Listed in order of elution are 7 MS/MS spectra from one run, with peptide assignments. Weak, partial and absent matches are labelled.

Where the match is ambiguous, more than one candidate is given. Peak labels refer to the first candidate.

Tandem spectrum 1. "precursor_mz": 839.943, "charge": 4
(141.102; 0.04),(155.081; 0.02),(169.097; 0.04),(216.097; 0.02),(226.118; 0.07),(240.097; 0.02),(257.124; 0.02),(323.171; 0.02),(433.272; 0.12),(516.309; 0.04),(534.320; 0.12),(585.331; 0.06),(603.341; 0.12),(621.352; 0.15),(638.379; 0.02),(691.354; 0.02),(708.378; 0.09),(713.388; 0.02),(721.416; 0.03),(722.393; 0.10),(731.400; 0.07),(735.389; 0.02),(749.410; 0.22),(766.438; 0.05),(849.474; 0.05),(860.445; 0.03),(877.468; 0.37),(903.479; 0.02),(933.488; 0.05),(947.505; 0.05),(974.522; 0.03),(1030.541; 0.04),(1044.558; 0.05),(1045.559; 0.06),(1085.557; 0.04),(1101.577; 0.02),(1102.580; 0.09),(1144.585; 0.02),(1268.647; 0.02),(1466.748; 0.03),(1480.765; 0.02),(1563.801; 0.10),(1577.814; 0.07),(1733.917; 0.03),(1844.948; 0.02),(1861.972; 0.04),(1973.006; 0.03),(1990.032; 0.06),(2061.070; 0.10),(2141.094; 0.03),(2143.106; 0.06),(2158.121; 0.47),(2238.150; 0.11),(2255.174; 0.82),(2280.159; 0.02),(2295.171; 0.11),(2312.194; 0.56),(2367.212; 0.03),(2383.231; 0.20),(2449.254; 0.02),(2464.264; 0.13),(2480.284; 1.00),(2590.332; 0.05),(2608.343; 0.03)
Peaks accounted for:
708.378  y(7)
933.488  y(9)
1030.541  y(10)
1144.585  y(12)
1466.748  y(15)
1563.801  y(16)
1733.917  y(17)
1861.972  y(18)
1990.032  y(19)
2061.070  y(20)
2158.121  y(21)
2255.174  y(22)
2312.194  y(23)
2383.231  y(24)
2480.284  y(25)
2608.343  y(26)
433.272  b(1)
534.320  b(2)
621.352  b(3)
749.410  b(4)
877.468  b(5)
974.522  b(6)
1045.559  b(7)
1102.580  b(8)
691.354  y(7)-NH3
1844.948  y(18)-NH3
1973.006  y(19)-NH3
2141.094  y(21)-NH3
2238.150  y(22)-NH3
2295.171  y(23)-NH3
516.309  b(2)-H2O
603.341  b(3)-H2O
731.400  b(4)-H2O
860.445  b(5)-NH3
1085.557  b(8)-NH3
721.416  a(4)
849.474  a(5)
141.102  int. PA-CO
155.081  int. GP
169.097  int. PA
216.097  int. SQ
226.118  int. QP
257.124  int. QQ
323.171  int. PPQ
Plausible peptides: {"[TMTpro]-QTSQQPAGPPAQQR[Methyl]PPPQGGPPQPGPGPQR": "probable"}
Matched intensity: 87%
Cleavages seen: 19 of 29
Protein's organism: Rattus norvegicus

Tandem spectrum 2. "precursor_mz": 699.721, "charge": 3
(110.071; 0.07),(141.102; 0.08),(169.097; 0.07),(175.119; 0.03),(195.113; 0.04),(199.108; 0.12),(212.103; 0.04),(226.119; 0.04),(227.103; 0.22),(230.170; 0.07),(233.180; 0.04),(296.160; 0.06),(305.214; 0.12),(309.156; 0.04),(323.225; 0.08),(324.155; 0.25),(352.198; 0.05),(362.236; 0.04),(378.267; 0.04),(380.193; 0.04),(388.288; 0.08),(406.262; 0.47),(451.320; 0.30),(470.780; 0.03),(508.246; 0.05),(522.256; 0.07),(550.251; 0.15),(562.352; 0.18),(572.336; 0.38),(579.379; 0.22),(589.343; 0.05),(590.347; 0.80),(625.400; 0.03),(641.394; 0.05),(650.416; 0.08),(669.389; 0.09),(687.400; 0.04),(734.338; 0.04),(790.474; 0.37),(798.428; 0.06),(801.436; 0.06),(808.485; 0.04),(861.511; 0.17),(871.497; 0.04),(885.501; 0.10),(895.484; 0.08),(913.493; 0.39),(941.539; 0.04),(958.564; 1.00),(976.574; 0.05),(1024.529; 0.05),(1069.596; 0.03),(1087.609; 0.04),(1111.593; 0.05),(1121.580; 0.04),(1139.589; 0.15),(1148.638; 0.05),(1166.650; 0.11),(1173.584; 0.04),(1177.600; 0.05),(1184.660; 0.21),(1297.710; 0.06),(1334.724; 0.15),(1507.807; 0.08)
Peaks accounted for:
451.320  y(1)
579.379  y(2)
650.416  y(3)
790.474  y(5)
861.511  y(6)
958.564  y(7)
1087.609  y(8)
1184.660  y(9)
1507.807  y(12)
406.262  b(1)
590.347  b(3)
687.400  b(4)
913.493  b(6)
1139.589  b(8)
941.539  y(7)-NH3
470.780  y(7)-H2O^2+
1069.596  y(8)-H2O
1166.650  y(9)-H2O
572.336  b(3)-H2O
669.389  b(4)-H2O
895.484  b(6)-H2O
1121.580  b(8)-H2O
378.267  a(1)
562.352  a(3)
885.501  a(6)
1111.593  a(8)
141.102  int. PA-CO
169.097  int. PA
195.113  int. PP
199.108  int. PE-CO
212.103  int. AGT[Dehydrated]
226.119  int. PAG
227.103  int. PE
309.156  int. PAGT[Dehydrated]
324.155  int. PPE
380.193  int. PAGT[Dehydrated]A
550.251  int. PPEPE
305.214  whole tag
Plausible peptides: {"[TMTpro]-TPSPPEPEPAGT[Dehydrated]AQK[TMTpro]": "probable"}
Matched intensity: 82%
Cleavages seen: 11 of 14
Protein's organism: Rattus norvegicus

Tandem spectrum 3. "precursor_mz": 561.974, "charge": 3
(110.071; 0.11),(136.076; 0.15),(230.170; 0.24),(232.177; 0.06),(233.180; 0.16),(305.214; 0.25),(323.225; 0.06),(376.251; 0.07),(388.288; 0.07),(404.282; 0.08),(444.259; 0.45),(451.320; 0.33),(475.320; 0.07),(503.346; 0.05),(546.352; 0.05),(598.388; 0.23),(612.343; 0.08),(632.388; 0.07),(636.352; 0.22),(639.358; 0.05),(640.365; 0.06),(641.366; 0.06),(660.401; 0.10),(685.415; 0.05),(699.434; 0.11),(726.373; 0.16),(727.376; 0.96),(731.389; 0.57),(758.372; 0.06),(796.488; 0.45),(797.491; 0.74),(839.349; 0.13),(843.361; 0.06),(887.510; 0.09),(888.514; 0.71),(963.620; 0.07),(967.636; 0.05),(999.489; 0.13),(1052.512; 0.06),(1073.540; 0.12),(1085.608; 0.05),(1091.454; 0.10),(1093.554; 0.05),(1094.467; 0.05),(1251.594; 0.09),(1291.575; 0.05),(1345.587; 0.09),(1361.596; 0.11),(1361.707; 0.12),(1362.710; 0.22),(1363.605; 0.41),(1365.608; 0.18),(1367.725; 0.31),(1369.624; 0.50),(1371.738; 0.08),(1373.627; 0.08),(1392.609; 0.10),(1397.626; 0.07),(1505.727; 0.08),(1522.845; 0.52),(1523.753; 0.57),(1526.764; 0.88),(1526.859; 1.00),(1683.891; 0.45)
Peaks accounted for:
451.320  y(1)
685.415  y(3)
1052.512  y(6)
404.282  b(1)
503.346  b(2)
632.388  b(3)
999.489  b(6)
1683.891  precursor
136.076  Y immonium
305.214  whole tag
Plausible peptides: {"[TMTpro]-VVETEDAYK[TMTpro] with a sodium ion in place of a proton (+21.982 Da) (unlocalised)": "possible"}

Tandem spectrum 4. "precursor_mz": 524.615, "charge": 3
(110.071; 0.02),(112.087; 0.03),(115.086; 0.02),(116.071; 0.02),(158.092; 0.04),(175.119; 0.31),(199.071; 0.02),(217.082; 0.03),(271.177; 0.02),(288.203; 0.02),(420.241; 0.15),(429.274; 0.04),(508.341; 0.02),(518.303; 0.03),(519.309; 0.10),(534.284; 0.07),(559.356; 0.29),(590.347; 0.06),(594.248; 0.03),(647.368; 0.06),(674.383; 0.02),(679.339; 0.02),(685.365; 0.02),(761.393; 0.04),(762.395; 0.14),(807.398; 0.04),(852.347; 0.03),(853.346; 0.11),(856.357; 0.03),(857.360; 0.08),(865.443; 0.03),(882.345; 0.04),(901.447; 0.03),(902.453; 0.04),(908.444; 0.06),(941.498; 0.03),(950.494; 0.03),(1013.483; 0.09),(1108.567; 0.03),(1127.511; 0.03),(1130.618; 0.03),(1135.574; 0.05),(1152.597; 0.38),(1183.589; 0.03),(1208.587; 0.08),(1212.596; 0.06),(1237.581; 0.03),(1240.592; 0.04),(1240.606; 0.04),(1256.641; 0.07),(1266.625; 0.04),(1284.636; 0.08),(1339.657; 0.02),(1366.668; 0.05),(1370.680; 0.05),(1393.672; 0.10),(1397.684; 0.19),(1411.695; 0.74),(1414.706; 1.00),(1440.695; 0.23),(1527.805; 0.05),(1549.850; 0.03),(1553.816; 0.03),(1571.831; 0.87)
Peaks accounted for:
175.119  y(1)
288.203  y(2)
559.356  y(5)
1152.597  y(10)
420.241  b(1)
534.284  b(2)
647.368  b(3)
1013.483  b(6)
1183.589  b(8)
1284.636  b(9)
158.092  y(1)-NH3
271.177  y(2)-NH3
679.339  y(6)-NH3
807.398  y(7)-NH3
908.444  y(8)-NH3
1135.574  y(10)-NH3
1266.625  b(9)-H2O
1256.641  a(9)
1571.831  precursor
112.087  R-NH3 immonium
Plausible peptides: {"[TMTpro]-DNLTQDLGTLR, carrying a sodium ion in place of a proton (+21.982 Da) at an undetermined site": "probable"}
Protein's organism: Rattus norvegicus

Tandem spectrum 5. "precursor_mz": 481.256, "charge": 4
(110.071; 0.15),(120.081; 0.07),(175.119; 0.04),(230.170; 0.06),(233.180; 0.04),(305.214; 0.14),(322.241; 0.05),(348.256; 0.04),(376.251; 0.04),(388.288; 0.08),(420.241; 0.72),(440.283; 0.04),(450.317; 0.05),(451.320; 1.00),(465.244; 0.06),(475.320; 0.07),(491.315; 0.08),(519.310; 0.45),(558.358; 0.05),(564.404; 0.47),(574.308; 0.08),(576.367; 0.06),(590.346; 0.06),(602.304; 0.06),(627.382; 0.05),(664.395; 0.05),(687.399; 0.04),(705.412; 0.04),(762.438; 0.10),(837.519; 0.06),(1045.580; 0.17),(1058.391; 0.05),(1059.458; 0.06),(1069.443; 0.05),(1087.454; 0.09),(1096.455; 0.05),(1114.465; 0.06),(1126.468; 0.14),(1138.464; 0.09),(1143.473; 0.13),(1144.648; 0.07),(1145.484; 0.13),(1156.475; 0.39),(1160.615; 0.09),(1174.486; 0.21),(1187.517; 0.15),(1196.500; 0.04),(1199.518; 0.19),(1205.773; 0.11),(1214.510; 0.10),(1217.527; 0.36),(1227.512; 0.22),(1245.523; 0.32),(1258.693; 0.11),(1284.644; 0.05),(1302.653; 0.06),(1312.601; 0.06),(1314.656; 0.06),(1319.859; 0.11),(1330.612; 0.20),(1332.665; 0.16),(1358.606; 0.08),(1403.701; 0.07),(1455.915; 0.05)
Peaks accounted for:
451.320  y(1)
564.404  y(2)
1332.665  y(10)
1403.701  y(11)
420.241  b(1)
519.310  b(2)
590.346  b(3)
1087.454  b(8)
1174.486  b(9)
1245.523  b(10)
1358.606  b(11)
1314.656  y(10)-H2O
1069.443  b(8)-H2O
1156.475  b(9)-H2O
1227.512  b(10)-H2O
491.315  a(2)
1059.458  a(8)
1217.527  a(10)
1330.612  a(11)
305.214  whole tag
Plausible peptides: {"[TMTpro]-DVAGDASESALLK[TMTpro], carrying a calcium ion in place of two protons (+37.947 Da) at an undetermined site": "probable"}
Protein's organism: Rattus norvegicus

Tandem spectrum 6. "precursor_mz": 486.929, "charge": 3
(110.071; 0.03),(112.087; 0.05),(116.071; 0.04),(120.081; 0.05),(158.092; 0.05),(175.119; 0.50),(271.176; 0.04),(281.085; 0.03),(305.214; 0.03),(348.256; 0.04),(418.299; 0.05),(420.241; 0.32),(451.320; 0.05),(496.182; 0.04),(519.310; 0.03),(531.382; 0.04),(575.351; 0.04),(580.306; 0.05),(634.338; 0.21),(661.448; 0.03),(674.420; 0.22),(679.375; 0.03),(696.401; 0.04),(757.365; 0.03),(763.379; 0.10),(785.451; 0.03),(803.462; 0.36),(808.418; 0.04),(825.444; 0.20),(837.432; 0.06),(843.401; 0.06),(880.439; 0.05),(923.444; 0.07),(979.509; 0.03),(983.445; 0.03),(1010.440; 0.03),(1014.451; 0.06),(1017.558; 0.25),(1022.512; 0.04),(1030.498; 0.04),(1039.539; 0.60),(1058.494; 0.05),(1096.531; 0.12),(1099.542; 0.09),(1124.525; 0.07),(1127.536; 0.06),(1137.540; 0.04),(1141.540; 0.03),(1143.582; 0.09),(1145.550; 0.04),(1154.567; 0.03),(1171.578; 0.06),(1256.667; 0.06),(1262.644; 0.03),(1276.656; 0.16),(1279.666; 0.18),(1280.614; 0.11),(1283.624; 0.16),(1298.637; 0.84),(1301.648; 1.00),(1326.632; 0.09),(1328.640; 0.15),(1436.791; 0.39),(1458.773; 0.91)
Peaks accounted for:
175.119  y(1)
575.351  y(5)
674.420  y(6)
825.444  y(7)
1039.539  y(9)
420.241  b(1)
519.310  b(2)
634.338  b(3)
1058.494  b(7)
1171.578  b(8)
158.092  y(1)-NH3
271.176  y(2)-NH3
808.418  y(7)-NH3
923.444  y(8)-NH3
1022.512  y(9)-NH3
1030.498  a(7)
1143.582  a(8)
1458.773  precursor
112.087  R-NH3 immonium
305.214  whole tag
Plausible peptides: {"[TMTpro]-DVDEVSSLLR + a sodium ion in place of a proton (+21.982 Da) (site open)": "probable"}
Protein's organism: Rattus norvegicus

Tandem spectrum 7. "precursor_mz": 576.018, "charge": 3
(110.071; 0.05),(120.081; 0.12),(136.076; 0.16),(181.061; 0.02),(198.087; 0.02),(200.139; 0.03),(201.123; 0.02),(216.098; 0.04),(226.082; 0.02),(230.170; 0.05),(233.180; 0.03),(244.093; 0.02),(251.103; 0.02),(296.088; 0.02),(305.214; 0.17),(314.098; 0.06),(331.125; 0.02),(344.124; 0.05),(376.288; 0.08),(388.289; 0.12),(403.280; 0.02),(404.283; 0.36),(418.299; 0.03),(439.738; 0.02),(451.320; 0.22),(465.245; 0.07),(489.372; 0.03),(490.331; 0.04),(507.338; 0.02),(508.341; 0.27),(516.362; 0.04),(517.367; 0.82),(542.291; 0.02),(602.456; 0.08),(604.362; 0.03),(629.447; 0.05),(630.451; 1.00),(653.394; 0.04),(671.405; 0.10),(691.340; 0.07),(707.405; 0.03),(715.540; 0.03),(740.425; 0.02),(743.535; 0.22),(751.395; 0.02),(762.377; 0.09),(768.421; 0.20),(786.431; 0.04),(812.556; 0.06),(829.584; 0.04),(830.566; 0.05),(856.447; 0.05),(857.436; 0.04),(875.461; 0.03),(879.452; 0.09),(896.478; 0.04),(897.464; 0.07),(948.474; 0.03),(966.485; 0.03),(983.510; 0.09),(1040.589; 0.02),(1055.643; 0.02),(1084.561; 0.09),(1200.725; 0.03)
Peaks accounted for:
451.320  y(1)
508.341  y(2)
671.405  y(3)
768.421  y(4)
896.478  y(5)
983.510  y(6)
404.283  b(1)
517.367  b(2)
630.451  b(3)
743.535  b(4)
830.566  b(5)
1055.643  b(7)
490.331  y(2)-H2O
653.394  y(3)-H2O
751.395  y(4)-NH3
879.452  y(5)-NH3
439.738  y(5)-H2O^2+
966.485  y(6)-NH3
812.556  b(5)-H2O
376.288  a(1)
489.372  a(2)
602.456  a(3)
715.540  a(4)
198.087  int. QD[Dehydrated]-CO
201.123  int. LS
216.098  int. SQ
226.082  int. QD[Dehydrated]
136.076  Y immonium
305.214  whole tag
Plausible peptides: {"[TMTpro]-VLLLSQD[Dehydrated]YGK[TMTpro]": "probable"}
Matched intensity: 74%
Cleavages seen: 9 of 9
Protein's organism: Rattus norvegicus

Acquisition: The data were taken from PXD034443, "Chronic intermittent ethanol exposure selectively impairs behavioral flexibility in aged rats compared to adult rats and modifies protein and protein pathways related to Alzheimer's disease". The specimen is from Rattus norvegicus. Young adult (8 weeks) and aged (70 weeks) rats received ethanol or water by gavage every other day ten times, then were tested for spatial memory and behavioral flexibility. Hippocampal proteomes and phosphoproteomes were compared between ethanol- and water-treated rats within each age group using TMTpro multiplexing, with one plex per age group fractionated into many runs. The sample: material: hippocampus; time: aged (70 weeks old at start); tmt mix: ethanol gavage and water gavage rats; fraction: 18. Digestion of the proteins employed trypsin. Data acquired on Q Exactive HF.